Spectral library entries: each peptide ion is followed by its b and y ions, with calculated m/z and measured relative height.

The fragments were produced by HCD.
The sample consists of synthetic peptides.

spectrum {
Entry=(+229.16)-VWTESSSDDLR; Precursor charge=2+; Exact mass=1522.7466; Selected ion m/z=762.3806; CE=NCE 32
peak_mz, rel_int, annotation
175.119, 0.14, y1
288.203, 1.00, y2
329.239, 0.27, b1
403.230, 0.13, y3
515.318, 0.09, b2
616.366, 0.05, b3
692.321, 0.01, y6
745.408, 0.10, b4
779.353, 0.06, y7
832.440, 0.05, b5
908.396, 0.03, y8
919.472, 0.03, b6
1006.504, 0.01, b7
1009.443, 0.06, y9
1121.531, 0.08, b8
1195.523, 0.15, y10
1236.558, 0.34, b9
1349.642, 0.03, b10
}

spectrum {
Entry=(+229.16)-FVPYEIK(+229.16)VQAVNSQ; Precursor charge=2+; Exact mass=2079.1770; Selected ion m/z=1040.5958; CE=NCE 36
peak_mz, rel_int, annotation
147.076, 0.02, y1
234.108, 0.02, y2
348.151, 0.01, y3
377.239, 1.00, b1
476.307, 0.72, b2
668.407, 0.17, b7++
717.942, 0.11, b8++
736.423, 0.03, b4
781.971, 0.31, b9++
817.490, 0.23, b10++
865.466, 0.11, b5
867.024, 0.11, b11++
924.045, 0.08, b12++
967.561, 0.02, b13++
978.550, 0.04, b6
1102.642, 0.05, y8
1215.726, 0.03, y9
1335.808, 0.03, b7
1344.768, 0.02, y10
1434.876, 0.01, b8
1604.885, 0.08, y12
}

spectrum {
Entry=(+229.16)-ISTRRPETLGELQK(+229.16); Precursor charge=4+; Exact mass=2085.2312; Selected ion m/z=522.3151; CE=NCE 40
peak_mz, rel_int, annotation
252.671, 0.02, y2++
343.254, 0.09, b1
344.221, 0.02, b4++
357.215, 0.13, b7+++
376.276, 1.00, y1
390.898, 0.06, b8+++
422.272, 0.04, b5++
428.593, 0.04, b9+++
430.286, 0.10, b2
447.600, 0.13, b10+++
467.275, 0.02, y10+++
490.614, 0.49, b11+++
504.334, 0.68, y2
519.309, 0.05, y11+++
528.309, 0.09, b12+++
535.319, 0.07, b7++
570.995, 0.03, b13+++
585.843, 0.08, b8++
617.418, 0.17, y3
622.358, 0.11, y9++
642.385, 0.09, b9++
670.896, 0.19, b10++
700.409, 0.03, y10++
735.417, 0.60, b11++
778.460, 0.07, y11++
791.959, 0.05, b12++
803.482, 0.06, y5
855.989, 0.03, b13++
}

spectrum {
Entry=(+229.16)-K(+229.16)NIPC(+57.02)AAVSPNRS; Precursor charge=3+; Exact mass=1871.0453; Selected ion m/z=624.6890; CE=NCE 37
peak_mz, rel_int, annotation
106.050, 0.03, y1
237.127, 0.02, y4++
262.151, 0.04, y2
294.218, 0.17, b1++
351.239, 1.00, b2++
407.781, 0.79, b3++
456.308, 0.04, b4++
473.247, 0.18, y4
529.756, 0.05, y10++
536.323, 0.35, b5++
560.279, 0.27, y5
571.841, 0.40, b6++
587.428, 0.11, b1
607.360, 0.45, b7++
656.894, 0.20, b8++
659.347, 0.19, y6
700.410, 0.13, b9++
701.471, 0.24, b2
730.384, 0.23, y7
801.421, 0.24, y8
961.452, 0.16, y9
1058.505, 0.80, y10
1171.589, 0.04, y11
1285.632, 0.04, y12
}

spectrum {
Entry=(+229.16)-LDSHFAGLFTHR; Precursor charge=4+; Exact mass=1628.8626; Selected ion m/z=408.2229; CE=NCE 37
peak_mz, rel_int, annotation
156.593, 0.12, y2++
175.119, 0.63, y1
207.116, 0.06, y3++
280.651, 0.05, y4++
312.178, 0.39, y2
337.193, 0.01, y5++
341.690, 1.00, b4++
343.254, 0.11, b1
365.703, 0.01, y6++
401.222, 0.16, y7++
413.226, 0.66, y3
415.224, 0.40, b5++
450.742, 0.28, b6++
458.281, 0.65, b2
479.253, 0.47, b7++
545.313, 0.58, b3
560.294, 0.32, y4
673.378, 0.02, y5
682.372, 0.52, b4
730.399, 0.12, y6
801.437, 0.07, y7
829.441, 0.01, b5
948.505, 0.01, y8
957.499, 0.03, b7
}

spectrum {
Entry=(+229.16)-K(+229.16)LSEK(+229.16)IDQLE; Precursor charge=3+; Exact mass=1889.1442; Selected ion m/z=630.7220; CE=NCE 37
peak_mz, rel_int, annotation
148.060, 0.50, y1
261.145, 0.30, y2
294.218, 0.60, b1++
350.760, 0.40, b2++
394.276, 0.30, b3++
458.797, 0.40, b4++
637.426, 0.60, b5++
693.968, 0.20, b6++
751.482, 1.00, b7++
815.511, 0.60, b8++
916.587, 0.10, b4
974.572, 0.10, y6
1190.647, 0.10, y8
}

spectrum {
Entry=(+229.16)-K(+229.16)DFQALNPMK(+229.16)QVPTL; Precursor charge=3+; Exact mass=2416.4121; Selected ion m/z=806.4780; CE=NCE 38
peak_mz, rel_int, annotation
132.102, 0.01, y1
233.150, 0.15, y2
294.218, 0.03, b1++
330.202, 0.32, y3
351.731, 0.67, b2++
425.265, 0.16, b3++
429.271, 0.02, y4
489.295, 0.97, b4++
524.813, 1.00, b5++
581.355, 0.45, b6++
638.377, 0.68, b7++
685.407, 0.01, y10++
686.903, 0.05, b8++
702.455, 0.12, b2
752.423, 0.02, b9++
849.523, 0.03, b3
914.587, 0.04, y6
931.052, 0.07, b10++
977.582, 0.08, b4
995.082, 0.10, b11++
1044.616, 0.04, b12++
1045.628, 0.02, y7
1048.619, 0.08, b5
1142.681, 0.08, y8
1143.666, 0.04, b14++
1161.703, 0.05, b6
1256.723, 0.02, y9
1275.746, 0.10, b7
}

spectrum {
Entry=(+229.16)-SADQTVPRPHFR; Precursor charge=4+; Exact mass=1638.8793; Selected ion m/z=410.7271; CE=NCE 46
peak_mz, rel_int, annotation
175.119, 0.58, y1
186.105, 0.01, y4+++
230.127, 0.06, y3++
238.138, 0.02, y5+++
278.653, 0.08, y4++
317.202, 0.77, b1
322.187, 0.18, y2
356.704, 0.04, y5++
388.239, 0.54, b2
405.230, 0.31, y6++
454.764, 0.07, y7++
459.246, 0.14, y3
503.266, 1.00, b3
505.288, 0.06, y8++
556.299, 0.71, y4
591.327, 0.01, b9++
631.325, 0.14, b4
732.373, 0.03, b5
733.391, 0.01, b11++
809.453, 0.02, y6
}

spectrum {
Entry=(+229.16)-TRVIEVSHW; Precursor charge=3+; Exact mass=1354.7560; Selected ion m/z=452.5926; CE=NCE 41
peak_mz, rel_int, annotation
205.097, 0.12, y1
244.163, 0.24, b2++
293.697, 0.05, b3++
342.156, 0.09, y2
350.239, 0.11, b4++
414.761, 1.00, b5++
464.295, 0.15, b6++
487.319, 0.12, b2
507.811, 0.12, b7++
586.387, 0.06, b3
699.471, 0.07, b4
828.514, 0.55, b5
927.582, 0.07, b6
1014.615, 0.05, b7
}

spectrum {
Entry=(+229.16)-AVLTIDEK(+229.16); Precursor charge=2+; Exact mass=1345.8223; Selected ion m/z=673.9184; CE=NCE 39
peak_mz, rel_int, annotation
301.207, 1.00, b1
376.276, 0.56, y1
400.276, 1.00, b2
505.318, 0.97, y2
513.360, 0.64, b3
614.407, 0.46, b4
620.345, 0.42, y3
727.492, 0.20, b5
733.429, 0.23, y4
834.477, 0.48, y5
842.518, 0.59, b6
947.561, 0.37, y6
971.561, 0.13, b7
1046.630, 0.21, y7
}

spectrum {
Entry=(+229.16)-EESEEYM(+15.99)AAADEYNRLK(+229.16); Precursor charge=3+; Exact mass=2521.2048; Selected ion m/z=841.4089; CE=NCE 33
peak_mz, rel_int, annotation
323.234, 0.02, y3++
359.213, 0.16, b1
376.276, 0.38, y1
380.256, 0.03, y4++
461.787, 0.25, y5++
488.255, 0.18, b2
489.360, 0.14, y2
526.309, 1.00, y6++
575.287, 0.06, b3
583.822, 0.06, y7++
619.341, 0.05, y8++
654.859, 0.12, y9++
690.378, 0.12, y10++
704.330, 0.15, b4
833.373, 0.33, b5
845.427, 0.04, y12++
909.948, 0.02, y13++
922.567, 0.03, y5
974.470, 0.02, y14++
996.436, 0.12, b6
1017.986, 0.05, y15++
1073.975, 0.02, b16++
1166.637, 0.05, y7
1237.674, 0.05, y8
1285.546, 0.02, b9
1308.711, 0.03, y9
1379.748, 0.03, y10
1471.610, 0.04, b11
}

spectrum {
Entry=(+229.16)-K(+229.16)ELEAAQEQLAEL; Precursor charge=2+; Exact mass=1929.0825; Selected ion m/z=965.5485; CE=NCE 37
peak_mz, rel_int, annotation
132.102, 0.02, y1
261.145, 0.02, y2
332.182, 0.01, y3
550.839, 0.41, b6++
587.428, 0.08, b1
614.869, 0.75, b7++
679.390, 1.00, b8++
716.471, 0.10, b2
743.419, 0.91, b9++
799.961, 0.10, b10++
829.555, 0.06, b3
835.480, 0.03, b11++
958.597, 0.15, b4
1029.635, 0.13, b5
1100.672, 0.14, b6
1228.730, 0.09, b7
1357.773, 0.09, b8
1485.831, 0.03, b9
}

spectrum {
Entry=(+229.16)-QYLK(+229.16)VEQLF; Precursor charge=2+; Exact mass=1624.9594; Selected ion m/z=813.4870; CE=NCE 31
peak_mz, rel_int, annotation
166.086, 0.02, y1
279.170, 0.02, y2
358.229, 0.15, b1
496.321, 0.16, b4++
521.292, 0.10, b2
545.855, 0.17, b5++
610.376, 0.47, b6++
634.376, 0.10, b3
674.405, 1.00, b7++
730.948, 0.72, b8++
991.634, 0.06, b4
992.598, 0.10, y6
1090.703, 0.04, b5
1105.682, 0.07, y7
1219.745, 0.06, b6
1268.745, 0.15, y8
1347.804, 0.02, b7
}

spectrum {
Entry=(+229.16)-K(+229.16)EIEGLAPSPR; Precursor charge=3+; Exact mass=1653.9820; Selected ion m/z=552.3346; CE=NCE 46
peak_mz, rel_int, annotation
175.119, 0.29, y1
228.632, 0.03, y4++
272.172, 0.25, y2
294.218, 0.14, b1++
358.739, 0.65, b2++
359.204, 0.03, y3
415.281, 0.16, b3++
456.257, 0.30, y4
479.802, 0.40, b4++
508.313, 1.00, b5++
527.294, 0.15, y5
564.855, 0.44, b6++
587.428, 0.06, b1
600.374, 0.21, b7++
640.378, 0.06, y6
697.399, 0.33, y7
716.471, 0.09, b2
826.442, 0.15, y8
829.555, 0.03, b3
939.526, 0.13, y9
958.597, 0.06, b4
1015.619, 0.17, b5
1068.568, 0.12, y10
1128.703, 0.06, b6
1199.740, 0.03, b7
}